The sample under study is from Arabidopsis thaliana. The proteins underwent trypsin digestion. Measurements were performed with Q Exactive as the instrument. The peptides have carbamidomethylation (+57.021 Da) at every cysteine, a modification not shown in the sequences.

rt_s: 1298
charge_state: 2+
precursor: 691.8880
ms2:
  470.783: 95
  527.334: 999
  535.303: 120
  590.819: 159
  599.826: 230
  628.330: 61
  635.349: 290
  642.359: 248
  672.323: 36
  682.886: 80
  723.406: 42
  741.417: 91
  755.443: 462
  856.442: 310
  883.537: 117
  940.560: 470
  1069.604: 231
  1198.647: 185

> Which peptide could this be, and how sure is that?
LAEEGKLDPVVGR
Conf.: 0.99

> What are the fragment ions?
mz,ion
527.33,y5+
642.36,y6+
755.44,y7+
883.54,y8+
940.56,y9+
470.78,y9++
1069.60,y10+
535.30,y10++
1198.65,y11+
599.83,y11++
635.35,y12++
628.33,b6+
741.42,b7+
856.44,b8+
590.82,y11-H2O++
723.41,b7-H2O+
682.89,precursor-H2O++

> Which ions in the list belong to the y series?
y5, y6, y7, y8, y9, y10, y11 and y12.